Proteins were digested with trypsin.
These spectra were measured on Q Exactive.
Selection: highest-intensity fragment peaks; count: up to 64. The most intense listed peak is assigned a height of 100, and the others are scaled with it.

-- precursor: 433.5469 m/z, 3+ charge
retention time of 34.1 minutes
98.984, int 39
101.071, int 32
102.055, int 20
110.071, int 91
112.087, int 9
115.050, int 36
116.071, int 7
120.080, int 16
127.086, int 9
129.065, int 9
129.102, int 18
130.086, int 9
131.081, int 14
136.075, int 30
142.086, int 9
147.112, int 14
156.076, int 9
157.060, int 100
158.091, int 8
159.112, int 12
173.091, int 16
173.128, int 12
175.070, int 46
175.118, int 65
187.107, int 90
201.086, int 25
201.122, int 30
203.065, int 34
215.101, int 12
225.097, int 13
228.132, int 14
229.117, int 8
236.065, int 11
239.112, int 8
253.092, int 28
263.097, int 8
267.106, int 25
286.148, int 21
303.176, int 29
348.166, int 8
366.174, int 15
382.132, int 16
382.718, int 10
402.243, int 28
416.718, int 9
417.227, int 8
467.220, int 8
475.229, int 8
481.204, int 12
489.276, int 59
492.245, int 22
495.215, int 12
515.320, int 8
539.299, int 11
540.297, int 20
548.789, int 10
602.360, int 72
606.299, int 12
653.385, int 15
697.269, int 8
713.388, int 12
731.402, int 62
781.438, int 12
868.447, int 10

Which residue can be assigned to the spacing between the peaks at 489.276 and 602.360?
A residue mass of 113.084, that of leucine or isoleucine (L/I), matches the observed gap of 113.084.

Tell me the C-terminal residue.
Arginine (R)

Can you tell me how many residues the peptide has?
11 residues in total.

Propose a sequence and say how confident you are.
SDLDHELSVQR
ID confidence: firm, 99%
Also possible: none in contention

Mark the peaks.
mz,ion
110.071,immonium H
187.107,internal SV
602.360,y5
175.118,y1
731.402,y6
489.276,y4
175.070,a2
203.065,b2
101.071,immonium Q
201.122,internal LS
303.176,y2
253.092,internal DH
402.243,y3
267.106,internal HE
492.245,y8++
286.148,y2-NH3
102.055,immonium E
382.132,internal DHE
366.174,internal LDH
228.132,internal VQ
225.097,internal DH-CO
159.112,internal SV-CO
606.299,y10++
495.215,internal LDHE
713.388,y6-H2O
173.128,internal LS-CO
481.204,internal DLDH
548.789,y9++
112.087,immonium R-NH3
467.220,internal HELS
158.091,y1-NH3
229.117,internal DL
697.269,b6
239.112,internal HE-CO

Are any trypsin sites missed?
There are none.